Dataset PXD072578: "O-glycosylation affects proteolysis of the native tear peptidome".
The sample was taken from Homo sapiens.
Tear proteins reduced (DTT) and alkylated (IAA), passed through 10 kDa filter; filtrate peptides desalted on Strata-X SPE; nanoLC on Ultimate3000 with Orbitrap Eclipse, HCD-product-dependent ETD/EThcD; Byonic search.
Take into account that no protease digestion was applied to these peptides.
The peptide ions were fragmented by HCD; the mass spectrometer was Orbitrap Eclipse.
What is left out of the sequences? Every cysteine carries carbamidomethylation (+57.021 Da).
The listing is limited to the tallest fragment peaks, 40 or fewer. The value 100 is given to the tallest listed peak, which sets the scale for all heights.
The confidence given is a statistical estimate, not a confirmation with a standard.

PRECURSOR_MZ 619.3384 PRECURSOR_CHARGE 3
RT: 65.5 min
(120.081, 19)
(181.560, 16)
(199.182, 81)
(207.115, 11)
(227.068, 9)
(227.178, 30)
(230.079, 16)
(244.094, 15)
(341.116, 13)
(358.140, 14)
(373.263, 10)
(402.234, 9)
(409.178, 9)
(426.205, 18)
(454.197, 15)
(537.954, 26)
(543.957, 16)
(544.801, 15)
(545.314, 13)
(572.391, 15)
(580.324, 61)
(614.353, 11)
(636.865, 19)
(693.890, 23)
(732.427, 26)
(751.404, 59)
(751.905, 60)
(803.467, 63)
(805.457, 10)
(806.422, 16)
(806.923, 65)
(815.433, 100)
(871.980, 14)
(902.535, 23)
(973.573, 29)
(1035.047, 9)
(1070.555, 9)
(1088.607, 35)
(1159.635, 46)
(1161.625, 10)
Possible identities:
1. LLQDNIADAVACAKRVV (0.99)
Mods: only the fixed ones | Precursor error: -2.8 ppm | Intensity explained: 81% | Backbone bonds with an ion: 13 of 16 | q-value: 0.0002 | From protein: Lysozyme C (LYZ, P61626) | Protein's organism: Homo sapiens | Measured neutral mass: 1854.993 Da | Order not fixed by the main ion series: A13-K14, R15-V17
Peak identities: 199.182 [a2], 227.178 [b2], 230.079 [int. DN], 244.094 [int. QD], 358.140 [int. QDN], 373.263 [y3], 402.234 [y7++], 543.957 [y15+++], 544.801 [y10++], 572.391 [y5], 580.324 [y11++], 636.865 [y12++], 693.890 [y13++], 732.427 [y6], 751.404 [y14++], 751.905 [y14++ iso1], 803.467 [y7], 806.422 [y15-H2O++], 806.923 [y15-NH3++], 815.433 [y15++], 871.980 [y16++], 902.535 [y8], 973.573 [y9], 1088.607 [y10], 1159.635 [y11]